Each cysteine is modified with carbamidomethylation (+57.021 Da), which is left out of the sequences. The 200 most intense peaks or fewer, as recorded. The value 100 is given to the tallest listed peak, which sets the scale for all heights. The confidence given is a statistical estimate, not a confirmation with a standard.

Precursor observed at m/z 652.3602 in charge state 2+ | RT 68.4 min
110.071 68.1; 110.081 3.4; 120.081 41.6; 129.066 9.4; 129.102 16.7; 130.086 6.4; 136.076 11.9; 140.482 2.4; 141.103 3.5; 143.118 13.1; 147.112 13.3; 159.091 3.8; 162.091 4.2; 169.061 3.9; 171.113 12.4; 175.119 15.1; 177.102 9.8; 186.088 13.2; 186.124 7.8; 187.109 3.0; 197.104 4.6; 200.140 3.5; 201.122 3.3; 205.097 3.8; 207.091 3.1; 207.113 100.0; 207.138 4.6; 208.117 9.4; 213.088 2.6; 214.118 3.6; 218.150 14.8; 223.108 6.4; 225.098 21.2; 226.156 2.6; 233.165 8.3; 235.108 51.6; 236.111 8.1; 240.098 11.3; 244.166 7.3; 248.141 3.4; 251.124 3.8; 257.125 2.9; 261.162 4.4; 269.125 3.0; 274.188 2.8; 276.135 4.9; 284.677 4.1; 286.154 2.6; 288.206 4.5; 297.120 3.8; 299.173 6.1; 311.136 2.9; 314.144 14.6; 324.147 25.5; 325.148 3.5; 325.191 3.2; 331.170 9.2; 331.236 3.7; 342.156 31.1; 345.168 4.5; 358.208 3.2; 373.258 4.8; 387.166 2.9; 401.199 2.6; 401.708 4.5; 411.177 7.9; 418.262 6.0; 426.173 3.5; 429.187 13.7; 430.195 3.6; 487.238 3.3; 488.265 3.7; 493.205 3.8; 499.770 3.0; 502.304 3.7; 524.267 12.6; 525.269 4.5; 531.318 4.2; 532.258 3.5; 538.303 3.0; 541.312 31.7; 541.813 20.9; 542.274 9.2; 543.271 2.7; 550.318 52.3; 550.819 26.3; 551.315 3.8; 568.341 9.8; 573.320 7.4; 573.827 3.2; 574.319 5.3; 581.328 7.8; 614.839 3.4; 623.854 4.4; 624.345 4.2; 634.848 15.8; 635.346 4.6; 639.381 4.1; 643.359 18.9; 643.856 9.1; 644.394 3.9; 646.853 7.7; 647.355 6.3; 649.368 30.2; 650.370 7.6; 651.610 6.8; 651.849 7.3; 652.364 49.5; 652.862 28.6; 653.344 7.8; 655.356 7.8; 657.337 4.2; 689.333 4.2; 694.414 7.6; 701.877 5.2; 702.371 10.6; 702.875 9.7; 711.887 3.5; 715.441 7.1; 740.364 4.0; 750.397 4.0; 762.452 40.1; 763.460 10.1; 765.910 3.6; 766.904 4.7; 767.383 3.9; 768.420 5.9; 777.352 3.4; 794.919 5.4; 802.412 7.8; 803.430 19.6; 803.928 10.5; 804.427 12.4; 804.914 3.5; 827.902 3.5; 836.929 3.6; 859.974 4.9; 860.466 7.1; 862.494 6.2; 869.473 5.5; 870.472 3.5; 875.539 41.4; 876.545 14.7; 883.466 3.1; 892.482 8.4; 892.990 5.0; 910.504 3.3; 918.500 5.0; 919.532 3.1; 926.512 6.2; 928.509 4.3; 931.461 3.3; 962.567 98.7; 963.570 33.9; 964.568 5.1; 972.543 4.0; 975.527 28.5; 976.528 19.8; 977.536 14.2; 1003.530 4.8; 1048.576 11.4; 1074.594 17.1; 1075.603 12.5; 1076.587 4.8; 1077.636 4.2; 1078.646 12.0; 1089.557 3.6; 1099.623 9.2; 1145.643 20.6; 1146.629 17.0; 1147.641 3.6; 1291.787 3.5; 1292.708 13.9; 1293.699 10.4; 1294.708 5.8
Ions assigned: 962.57: y8, 110.07: imm H, 550.32: y9(2+), 652.36: prec(2+), 120.08: imm F, 875.54: y7, 762.45: y6, 963.57: y8+i, 541.31: y9-H2O(2+), 342.16: b3, 649.37: y5, 652.86: prec(2+)+i, 550.82: y9(2+)+i, 324.15: b3-H2O, 225.10: internal-HS, 541.81: y9-H2O(2+)+i, 643.36: prec-H2O(2+), 175.12: y1, 876.55: y7+i, 429.19: b4, 524.27: b5-H2O, 763.46: y6+i, 177.10: a2, 542.27: b5, 1099.62: y9, 643.86: prec-H2O(2+)+i, 233.17: internal-IF-CO, 411.18: b4-H2O, 802.41: b7, 655.36: b6, 650.37: y5+i, 964.57: y8+2i, 373.26: y3, 197.10: internal-HS-CO, 525.27: b5-H2O+i, 401.71: b7(2+), 261.16: internal-IF, 623.85: y10(2+), 205.10: b2, 551.32: y9(2+)+2i, 502.30: y4, 430.20: b4+i, 325.15: b3-H2O+i, 614.84: y10-H2O(2+), 201.12: internal-SL, 931.46: b8, 325.19: y5(2+), 274.19: y2
Rank 1: GFHSLIFEVVR (99%)
PTMs: none
Matched intensity: 47%
From protein: Myotilin (Myot, Q9JIF9)
Location: 302-312
Taxon: Mus musculus
Neutral mass: 1302.706 Da
Order not fixed by the main ion series: none
Another precursor seems to contribute: SFIGQQFAVGSHIYSIAK (3+, m/z 651.68): 147.11: y1, 218.15: y2, 235.11: b2, 331.24: y3, 581.33: y5, 694.41: y6, 918.50: y8, 975.53: y9, 1074.59: y10, 1292.71: y12

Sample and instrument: Biological source: Mus musculus. Sample details: material: primary myoblasts; genotype: floxed control (Tnf flox); time: 2 days differentiation; extract: nuclear protein fraction. Digestion of the proteins employed trypsin. Fragmentation by HCD; spectra measured on Orbitrap Exploris 480.